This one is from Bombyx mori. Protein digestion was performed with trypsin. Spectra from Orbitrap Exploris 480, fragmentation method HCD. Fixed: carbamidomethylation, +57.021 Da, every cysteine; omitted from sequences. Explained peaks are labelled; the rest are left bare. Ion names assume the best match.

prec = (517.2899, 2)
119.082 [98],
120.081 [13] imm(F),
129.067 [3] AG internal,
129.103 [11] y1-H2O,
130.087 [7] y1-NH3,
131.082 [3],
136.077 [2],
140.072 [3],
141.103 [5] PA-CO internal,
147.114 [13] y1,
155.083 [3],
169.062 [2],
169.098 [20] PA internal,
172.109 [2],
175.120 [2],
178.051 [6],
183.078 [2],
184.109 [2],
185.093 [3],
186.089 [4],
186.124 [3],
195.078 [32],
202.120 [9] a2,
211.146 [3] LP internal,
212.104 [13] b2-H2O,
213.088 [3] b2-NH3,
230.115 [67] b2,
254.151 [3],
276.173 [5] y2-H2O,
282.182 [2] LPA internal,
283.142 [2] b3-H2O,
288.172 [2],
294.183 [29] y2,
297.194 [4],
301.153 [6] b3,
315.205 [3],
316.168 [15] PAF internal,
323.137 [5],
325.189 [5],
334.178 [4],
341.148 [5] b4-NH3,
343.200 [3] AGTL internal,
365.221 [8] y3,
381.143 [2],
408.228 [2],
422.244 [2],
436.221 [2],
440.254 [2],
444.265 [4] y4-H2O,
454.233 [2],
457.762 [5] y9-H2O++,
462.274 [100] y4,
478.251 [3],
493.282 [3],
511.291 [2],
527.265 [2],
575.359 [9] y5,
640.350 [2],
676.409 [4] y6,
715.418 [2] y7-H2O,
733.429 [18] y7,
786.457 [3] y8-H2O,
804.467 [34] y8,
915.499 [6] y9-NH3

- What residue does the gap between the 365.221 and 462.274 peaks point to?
  The observed gap, 97.053, agrees with the residue mass of proline (P), 97.053.

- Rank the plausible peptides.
  TQAGTLPAFK
Reliability: 0.99

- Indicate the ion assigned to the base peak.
  The identity of the m/z 462.274 peak is y4: the last 4 residues (PAFK), charge 1+.

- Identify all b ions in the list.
  b2 and b3.